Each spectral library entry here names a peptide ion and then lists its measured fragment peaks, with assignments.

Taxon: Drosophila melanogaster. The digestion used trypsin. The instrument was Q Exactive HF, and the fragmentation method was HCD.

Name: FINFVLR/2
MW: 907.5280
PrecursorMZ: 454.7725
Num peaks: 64
102.055 1
103.054 2
110.072 6
115.087 1
120.081 100 F immonium
127.050 2
129.102 7
130.086 4
136.076 2
143.118 1
145.061 4
147.113 9
156.113 1
158.093 2 y1-NH3
159.092 1
171.113 2
173.056 3
173.128 2
175.119 13 y1
177.102 2
185.165 2 internal-VL-CO
191.118 6
198.088 1
199.180 3
213.160 2 internal-VL
216.098 1
219.114 2
228.135 2 internal-IN
233.165 33 a2
234.124 5 internal-NF-CO
242.150 2
260.197 3
261.159 4 b2
262.119 7 internal-NF
266.161 1
271.176 5 y2-NH3
274.118 3
284.171 2
288.203 4 y2
292.131 1
300.154 1
311.171 3
320.124 2
329.183 3
347.230 6
361.186 7 internal-NFV
370.246 2 y3-NH3
375.203 2 b3
387.272 4 y3
457.279 3
458.262 5
475.287 6
484.288 1
517.314 1 y4-NH3
534.340 8 y4
588.372 8
602.391 1
631.358 5 y5-NH3
648.383 39 y5
654.393 3
659.353 2
735.437 1
761.465 5 y6
792.466 1
Confidence: 99%